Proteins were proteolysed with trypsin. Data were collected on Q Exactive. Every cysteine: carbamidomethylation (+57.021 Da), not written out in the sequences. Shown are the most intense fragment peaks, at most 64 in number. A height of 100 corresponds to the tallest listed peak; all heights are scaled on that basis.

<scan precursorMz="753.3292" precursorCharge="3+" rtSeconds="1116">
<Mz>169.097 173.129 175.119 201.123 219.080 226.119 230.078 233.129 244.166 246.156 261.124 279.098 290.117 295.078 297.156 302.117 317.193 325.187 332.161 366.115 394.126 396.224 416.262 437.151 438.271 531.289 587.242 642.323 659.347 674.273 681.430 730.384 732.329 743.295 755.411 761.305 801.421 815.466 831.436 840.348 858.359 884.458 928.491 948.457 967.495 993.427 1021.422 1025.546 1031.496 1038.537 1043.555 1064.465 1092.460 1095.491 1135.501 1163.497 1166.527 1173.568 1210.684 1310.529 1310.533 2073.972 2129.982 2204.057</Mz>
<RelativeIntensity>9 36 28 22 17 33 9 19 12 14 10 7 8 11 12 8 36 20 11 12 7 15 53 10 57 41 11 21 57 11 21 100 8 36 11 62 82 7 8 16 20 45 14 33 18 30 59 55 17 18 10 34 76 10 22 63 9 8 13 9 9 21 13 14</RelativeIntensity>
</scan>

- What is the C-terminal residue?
  R, that is, arginine.

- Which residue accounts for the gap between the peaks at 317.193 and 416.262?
  The residue matching the gap of 99.069 is valine (V), residue mass 99.068.

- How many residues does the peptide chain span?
  21 residues long.

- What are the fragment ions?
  [(175.119, "y1"), (219.080, "int. AM(ox)"), (233.129, "int. PY-CO"), (246.156, "y2"), (261.124, "int. PY"), (290.117, "int. AAM(ox)"), (295.078, "int. M(ox)M(ox)"), (317.193, "y3"), (332.161, "int. PYA"), (366.115, "int. AM(ox)M(ox)"), (416.262, "y4"), (437.151, "int. AAM(ox)M(ox)"), (531.289, "y5"), (587.242, "b5"), (642.323, "y6-NH3"), (659.347, "y6"), (674.273, "b6"), (730.384, "y7"), (743.295, "b7-H2O"), (761.305, "b7"), (801.421, "y8"), (840.348, "b8-H2O"), (858.359, "b8"), (884.458, "y9-CH4SO"), (948.457, "y9"), (993.427, "a9"), (1021.422, "b9"), (1031.496, "y10-CH4SO"), (1064.465, "a10"), (1092.460, "b10"), (1095.491, "y10"), (1135.501, "a11"), (1163.497, "b11"), (1166.527, "y11"), (1173.568, "y12-CH4SO"), (1310.533, "b12")]

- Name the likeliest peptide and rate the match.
  ADRDESSPYAAM(ox)M(ox)AAQDVAAR
Chance of being right: 0.99